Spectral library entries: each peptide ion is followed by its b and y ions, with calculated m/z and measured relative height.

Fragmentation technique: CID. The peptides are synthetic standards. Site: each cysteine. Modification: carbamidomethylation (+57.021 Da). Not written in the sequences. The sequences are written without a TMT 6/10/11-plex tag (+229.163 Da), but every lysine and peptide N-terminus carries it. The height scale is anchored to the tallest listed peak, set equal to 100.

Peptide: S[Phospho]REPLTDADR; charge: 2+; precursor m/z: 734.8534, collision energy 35
290.146 1 y2
361.183 100 y3
394.201 2 y7++
397.169 9 b1
476.210 14 y4
497.252 6 b6++
536.773 8 y9++
553.270 10 b2
554.766 4 b7++
577.258 13 y5
590.284 5 b8++
647.798 60 b9++
682.312 42 b3
690.342 66 y6
779.365 2 b4
787.394 55 y7
892.449 5 b5
916.437 12 y8
993.497 2 b6
1072.538 8 y9
1108.524 53 b7
1179.561 7 b8
1294.588 56 b9

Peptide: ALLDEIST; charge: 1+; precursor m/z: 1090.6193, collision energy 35
414.291 16 b2
527.375 19 b3
642.402 98 b4
771.445 100 b5
884.529 93 b6
971.561 59 b7

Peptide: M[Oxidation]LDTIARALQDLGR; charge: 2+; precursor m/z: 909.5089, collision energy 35
345.224 100 y3
377.206 2 b1
460.251 5 y4
490.290 2 b2
588.310 2 y5
605.317 40 b3
607.354 29 y11++
664.868 1 y12++
701.394 6 y6
706.364 2 b4
721.410 7 y13++
737.400 8 b11++
772.431 9 y7
793.942 2 b12++
819.448 2 b5
822.453 6 b13++
890.485 1 b6
999.569 1 y9
1046.587 2 b7
1112.653 1 y10
1213.701 55 y11
1328.728 2 y12
1358.766 2 b10
1441.812 1 y13
1473.793 82 b11
1586.877 1 b12
1643.899 4 b13